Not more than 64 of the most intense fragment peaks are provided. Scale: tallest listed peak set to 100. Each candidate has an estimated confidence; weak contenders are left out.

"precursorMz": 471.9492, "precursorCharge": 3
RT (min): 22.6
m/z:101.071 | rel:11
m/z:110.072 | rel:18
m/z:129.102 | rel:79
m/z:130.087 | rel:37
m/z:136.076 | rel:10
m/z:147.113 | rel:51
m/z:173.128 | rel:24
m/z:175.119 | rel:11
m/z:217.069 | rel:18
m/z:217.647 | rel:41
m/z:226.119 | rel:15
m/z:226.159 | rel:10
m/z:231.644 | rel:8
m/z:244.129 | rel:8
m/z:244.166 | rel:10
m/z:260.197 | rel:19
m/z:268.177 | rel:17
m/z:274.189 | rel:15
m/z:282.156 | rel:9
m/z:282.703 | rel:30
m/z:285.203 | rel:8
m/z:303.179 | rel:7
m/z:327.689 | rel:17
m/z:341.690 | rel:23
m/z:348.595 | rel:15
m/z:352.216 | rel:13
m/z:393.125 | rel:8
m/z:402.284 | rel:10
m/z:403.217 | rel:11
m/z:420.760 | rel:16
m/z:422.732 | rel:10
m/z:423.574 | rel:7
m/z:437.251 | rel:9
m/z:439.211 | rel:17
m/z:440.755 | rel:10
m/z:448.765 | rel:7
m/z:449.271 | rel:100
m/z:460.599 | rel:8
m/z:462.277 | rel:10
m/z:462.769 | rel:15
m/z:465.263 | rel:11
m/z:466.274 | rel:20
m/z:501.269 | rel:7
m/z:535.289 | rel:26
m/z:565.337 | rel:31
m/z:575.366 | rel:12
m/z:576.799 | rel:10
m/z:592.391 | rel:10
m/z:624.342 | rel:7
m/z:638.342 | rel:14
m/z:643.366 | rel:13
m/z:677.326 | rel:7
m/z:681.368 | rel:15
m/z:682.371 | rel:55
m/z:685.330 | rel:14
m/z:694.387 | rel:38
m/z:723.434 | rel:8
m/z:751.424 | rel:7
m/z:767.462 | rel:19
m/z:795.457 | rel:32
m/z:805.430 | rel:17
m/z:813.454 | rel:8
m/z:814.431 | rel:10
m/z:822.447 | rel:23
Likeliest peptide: KRPPLQEYVRK
Est. probability: 99%
Precursor mass error: +0.4 ppm; Matched intensity: 32%; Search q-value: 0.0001; Neutral mass: 1412.826 Da
Explained peaks: y1-18 129.102; y1 147.113; y5 694.387; y1-17 130.087; y6 822.447; p-17(3+) 466.274; b2-17 268.177; b6-17(2+) 352.216; y10(2+) 643.366; b5-17 575.366; y6-17(2+) 403.217; imm Q 101.071; imm Y 136.076; b4-17 462.277; b5 592.391; y3 402.284; b2 285.203; b4-17(2+) 231.644

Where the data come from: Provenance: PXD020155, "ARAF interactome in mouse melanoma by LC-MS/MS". The biological source of the sample is Mus musculus. Conditions of this sample: strain: NRAS-mutated mouse melanoma cells; material: cultured melanoma cells; medium: HAM F-12 with 10% fetal bovine serum; extract: anti-ARAF immunoprecipitation, on-bead tryptic digest. Peptides were produced with trypsin as the protease. Fragmentation by HCD; spectra measured on Q Exactive HF-X.